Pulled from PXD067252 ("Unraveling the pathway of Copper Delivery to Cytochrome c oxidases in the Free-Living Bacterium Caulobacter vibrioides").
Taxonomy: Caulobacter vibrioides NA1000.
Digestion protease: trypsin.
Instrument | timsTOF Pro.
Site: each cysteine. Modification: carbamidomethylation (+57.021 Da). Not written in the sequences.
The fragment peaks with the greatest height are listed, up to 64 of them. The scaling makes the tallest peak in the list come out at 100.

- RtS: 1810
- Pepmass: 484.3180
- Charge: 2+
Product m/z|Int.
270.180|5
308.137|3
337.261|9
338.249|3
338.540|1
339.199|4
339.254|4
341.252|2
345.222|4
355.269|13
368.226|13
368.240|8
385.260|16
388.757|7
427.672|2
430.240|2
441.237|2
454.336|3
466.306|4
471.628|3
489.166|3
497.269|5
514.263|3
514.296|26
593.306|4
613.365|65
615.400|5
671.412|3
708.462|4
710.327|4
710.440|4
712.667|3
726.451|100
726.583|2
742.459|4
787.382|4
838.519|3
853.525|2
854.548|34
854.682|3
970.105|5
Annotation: 726.451 -> y6 | 613.365 -> y5 | 854.548 -> y7 | 514.296 -> y4 | 385.260 -> y3 | 368.226 -> y3-NH3 | 355.269 -> b3 | 337.261 -> b3-H2O | 497.269 -> y4-NH3 | 454.336 -> b4 | 341.252 -> int(KLV)
Suggested sequence: LKLVEPLR
Chance of being right: 99%
Not ruled out: nothing close
PTMs: none; Chemical formula: C45H82N12O11; Calculated mass: 966.6226 Da; Intensity explained: 73%; Backbone bonds with an ion: 5 of 7; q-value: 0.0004; Protein match: GMP synthase [glutamine-hydrolyzing] (guaA, B8GVI7); Organism: Caulobacter vibrioides; Measured neutral mass: 966.621 Da